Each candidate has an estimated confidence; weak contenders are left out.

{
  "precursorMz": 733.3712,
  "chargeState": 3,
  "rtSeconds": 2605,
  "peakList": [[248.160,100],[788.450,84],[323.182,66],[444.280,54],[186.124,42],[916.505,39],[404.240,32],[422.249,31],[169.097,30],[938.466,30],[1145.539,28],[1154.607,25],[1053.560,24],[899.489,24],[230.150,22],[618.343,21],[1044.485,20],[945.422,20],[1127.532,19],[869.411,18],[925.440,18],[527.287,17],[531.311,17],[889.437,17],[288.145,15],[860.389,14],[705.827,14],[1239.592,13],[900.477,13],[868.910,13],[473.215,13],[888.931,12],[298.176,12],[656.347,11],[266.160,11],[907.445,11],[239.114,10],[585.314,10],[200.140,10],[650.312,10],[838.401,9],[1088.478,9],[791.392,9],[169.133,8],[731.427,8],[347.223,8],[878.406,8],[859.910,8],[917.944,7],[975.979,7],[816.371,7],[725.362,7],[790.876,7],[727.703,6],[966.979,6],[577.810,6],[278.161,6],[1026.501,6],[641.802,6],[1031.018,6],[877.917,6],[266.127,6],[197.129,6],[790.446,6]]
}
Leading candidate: HK(cam)VYAC(cam)EVTHQGLSSPVTK (prob. 60%); or H(cam)KVYAC(cam)EVTHQGLSSPVTK (prob. 25%)
These differ only in where the modification sits.
Neutral mass: 2197.092 Da
Marked peaks (best match): {"248.160": "y_2", "347.223": "y_3", "444.280": "y_4", "531.311": "y_5", "266.160": "y_5 2+", "618.343": "y_6", "731.427": "y_7", "788.450": "y_8", "916.505": "y_9", "1053.560": "y_10", "527.287": "y_10 2+", "1154.607": "y_11", "577.810": "y_11 2+", "888.931": "y_16 2+", "938.466": "y_17 2+", "1031.018": "y_18 2+", "323.182": "b_2", "422.249": "b_3", "585.314": "b_4", "656.347": "b_5", "816.371": "b_6", "945.422": "b_7", "473.215": "b_7 2+", "1044.485": "b_8", "1145.539": "b_9", "641.802": "b_10 2+", "705.827": "b_11 2+", "790.876": "b_13 2+", "877.917": "b_15 2+", "975.979": "b_17 2+", "1026.501": "b_18 2+", "230.150": "y_2-H2O", "899.489": "y_9-NH3", "404.240": "b_3-H2O", "1127.532": "b_9-H2O", "868.910": "b_15-H2O 2+", "869.411": "b_15-NH3 2+", "966.979": "b_17-H2O 2+", "727.703": "prec-NH3 3+", "169.133": "internal PV-CO", "197.129": "internal PV", "239.114": "internal TH", "298.176": "internal PVT", "889.437": "y_16 2+ iso1"}

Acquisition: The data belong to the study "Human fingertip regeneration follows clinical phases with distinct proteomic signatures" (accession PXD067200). The sample was taken from Homo sapiens. The sample: material: wound fluid; clinical group: fingertip amputation wound; treatment: silicone finger cap. The digest was prepared with trypsin. Instrument used: Q Exactive HF.